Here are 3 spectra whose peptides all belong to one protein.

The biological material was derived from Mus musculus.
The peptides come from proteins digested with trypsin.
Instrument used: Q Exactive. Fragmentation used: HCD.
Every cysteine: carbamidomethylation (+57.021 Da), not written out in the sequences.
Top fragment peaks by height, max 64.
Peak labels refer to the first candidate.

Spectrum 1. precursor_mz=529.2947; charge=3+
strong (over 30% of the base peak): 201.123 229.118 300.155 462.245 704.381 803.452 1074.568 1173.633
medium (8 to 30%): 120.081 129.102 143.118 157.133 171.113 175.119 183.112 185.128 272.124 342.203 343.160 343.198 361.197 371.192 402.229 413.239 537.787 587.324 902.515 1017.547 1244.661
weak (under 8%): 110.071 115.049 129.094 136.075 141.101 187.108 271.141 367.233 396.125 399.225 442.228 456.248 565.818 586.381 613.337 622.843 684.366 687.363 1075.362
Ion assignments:
* 175.12 = y1 +R
* 361.20 = y2 +W
* 462.25 = y3 +T
* 704.38 = y4 +K[+114.0429]
* 803.45 = y5 +V
* 402.23 = y5^2
* 902.52 = y6 +V
* 1017.55 = y7 +D
* 1074.57 = y8 +G
* 537.79 = y8^2
* 1173.63 = y9 +V
* 587.32 = y9^2
* 1244.66 = y10 +A
* 622.84 = y10^2
* 229.12 = b2 +ID
* 342.20 = b3 +L
* 413.24 = b4 +A
* 613.34 = b11^2
* 687.36 = y4-NH3
* 201.12 = a2
* 143.12 = AV-CO internal
* 157.13 = LA-CO internal
* 171.11 = AV internal
* 185.13 = LA internal
* 272.12 = VGD internal
* 300.16 = DLA internal
* 343.16 = AVGD internal
* 371.19 = VGDV internal
* 399.23 = DLAV internal
Match: IDLAVGDVVK[+114.0429]TWR (confidence 99%)

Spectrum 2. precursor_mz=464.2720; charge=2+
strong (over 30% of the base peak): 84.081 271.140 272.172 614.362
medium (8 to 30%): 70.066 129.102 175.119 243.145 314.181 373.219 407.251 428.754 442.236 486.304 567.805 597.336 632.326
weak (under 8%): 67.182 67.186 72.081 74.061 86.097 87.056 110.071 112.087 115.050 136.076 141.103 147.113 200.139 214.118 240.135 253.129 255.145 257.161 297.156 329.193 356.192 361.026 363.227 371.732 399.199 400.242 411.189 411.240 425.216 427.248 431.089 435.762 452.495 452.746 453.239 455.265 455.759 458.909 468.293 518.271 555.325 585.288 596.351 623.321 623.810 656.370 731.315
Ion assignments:
* 175.12 = y1 +R
* 272.17 = y2 +P
* 373.22 = y3 +T
* 486.30 = y4 +L
* 614.36 = y5 +Q
* 428.75 = y6^2 +K[+114.0429]
* 314.18 = b2 +AK[+114.0429]
* 555.33 = b4 +QL
* 656.37 = b5 +T
* 255.15 = y2-NH3
* 356.19 = y3-NH3
* 468.29 = y4-H2O
* 596.35 = y5-H2O
* 597.34 = y5-NH3
* 297.16 = b2-NH3
* 425.22 = b3-NH3
* 455.27 = precursor-H2O^2
* 455.76 = precursor-NH3^2
* 70.07 = immonium P
* 74.06 = immonium T
* 86.10 = immonium L/I
* 112.09 = immonium R-NH3
Match: AK[+114.0429]QLTPR (confidence 99%)

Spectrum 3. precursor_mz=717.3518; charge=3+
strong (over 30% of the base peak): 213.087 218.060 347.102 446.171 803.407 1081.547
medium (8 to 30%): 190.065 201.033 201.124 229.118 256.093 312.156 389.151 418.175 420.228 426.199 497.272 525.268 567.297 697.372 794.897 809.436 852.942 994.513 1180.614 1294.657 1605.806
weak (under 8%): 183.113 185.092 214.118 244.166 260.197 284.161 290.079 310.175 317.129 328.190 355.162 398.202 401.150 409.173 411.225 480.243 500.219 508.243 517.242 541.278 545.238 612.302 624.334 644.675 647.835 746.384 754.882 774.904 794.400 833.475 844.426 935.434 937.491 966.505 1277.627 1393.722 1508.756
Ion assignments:
* 260.20 = y2 +IK
* 420.23 = y3 +C
* 567.30 = y4 +F
* 809.44 = y5 +K[+114.0429]
* 937.49 = y6 +Q
* 994.51 = y7 +G
* 1081.55 = y8 +S
* 541.28 = y8^2
* 1180.61 = y9 +V
* 1294.66 = y10 +N
* 647.84 = y10^2
* 1393.72 = y11 +V
* 697.37 = y11^2
* 1508.76 = y12 +D
* 754.88 = y12^2
* 1605.81 = y13 +P
* 803.41 = y13^2
* 852.94 = y14^2 +V
* 218.06 = b2 +GC
* 347.10 = b3 +E
* 446.17 = b4 +V
* 545.24 = b5 +V
* 1277.63 = y10-NH3
* 794.40 = y13-H2O^2
* 794.90 = y13-NH3^2
* 844.43 = y14-NH3^2
* 190.07 = a2
* 418.18 = a4
* 517.24 = a5
* 185.09 = PD-CO internal
* 201.12 = EV-CO internal
* 213.09 = PD internal
* 214.12 = VN internal
* 229.12 = EV internal
* 290.08 = CE internal
* 310.18 = EVV-H2O internal
* 312.16 = VPD internal
* 328.19 = EVV internal
* 389.15 = CEV internal
* 411.23 = VVPD internal
* 426.20 = PDVN internal
* 525.27 = PDVNV internal
* 612.30 = PDVNVS internal
Match: GCEVVPDVNVSGQK[+114.0429]FCIK (confidence 99%)

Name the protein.
Fermitin family homolog 3 (Fermt3, Q8K1B8).

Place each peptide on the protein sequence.
GCEVVPDVNVSGQKFCIK (402-419), AKQLTPR (515-521), IDLAVGDVVKTWR (579-591).

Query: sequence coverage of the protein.
38/665 residues (6%).